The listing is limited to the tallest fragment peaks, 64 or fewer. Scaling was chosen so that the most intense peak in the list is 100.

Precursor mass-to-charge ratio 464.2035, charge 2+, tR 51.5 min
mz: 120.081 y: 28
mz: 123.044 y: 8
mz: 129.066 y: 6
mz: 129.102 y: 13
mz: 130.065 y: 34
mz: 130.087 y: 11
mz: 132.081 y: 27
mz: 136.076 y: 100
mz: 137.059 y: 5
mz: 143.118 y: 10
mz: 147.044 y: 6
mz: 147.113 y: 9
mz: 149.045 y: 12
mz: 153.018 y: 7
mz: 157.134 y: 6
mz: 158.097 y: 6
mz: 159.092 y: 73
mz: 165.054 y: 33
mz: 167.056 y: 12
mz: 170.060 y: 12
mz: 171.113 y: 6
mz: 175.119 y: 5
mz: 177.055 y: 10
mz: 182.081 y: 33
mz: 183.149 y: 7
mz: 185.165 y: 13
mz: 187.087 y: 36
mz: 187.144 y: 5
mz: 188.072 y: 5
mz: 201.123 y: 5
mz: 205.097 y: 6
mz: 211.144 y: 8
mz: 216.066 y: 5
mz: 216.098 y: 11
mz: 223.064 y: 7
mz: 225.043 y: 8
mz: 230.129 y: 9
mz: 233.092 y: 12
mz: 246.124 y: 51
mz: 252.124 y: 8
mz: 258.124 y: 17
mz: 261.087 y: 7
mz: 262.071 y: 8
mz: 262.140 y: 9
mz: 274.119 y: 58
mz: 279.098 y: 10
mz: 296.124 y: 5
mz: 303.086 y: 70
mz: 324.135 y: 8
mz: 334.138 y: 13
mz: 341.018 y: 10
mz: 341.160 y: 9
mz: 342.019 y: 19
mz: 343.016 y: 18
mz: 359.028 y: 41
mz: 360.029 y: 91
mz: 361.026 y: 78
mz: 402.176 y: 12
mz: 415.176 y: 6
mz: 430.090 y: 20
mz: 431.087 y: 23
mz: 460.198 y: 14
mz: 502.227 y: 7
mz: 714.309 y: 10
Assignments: no ion series assigned
Rank 1: unknown
Observed mass: 926.392 Da

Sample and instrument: Biological source: Mus musculus. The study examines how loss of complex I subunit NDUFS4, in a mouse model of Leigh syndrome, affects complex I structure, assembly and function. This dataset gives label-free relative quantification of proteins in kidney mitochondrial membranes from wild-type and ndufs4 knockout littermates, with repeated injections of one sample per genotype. Experimental condition: material: kidney mitochondrial membranes; genotype: Ndufs4 knockout (-/-); health: Leigh syndrome model; time: age 4-5 weeks. Cleaved with trypsin. Fragment spectra were generated by HCD and measured on Q Exactive HF.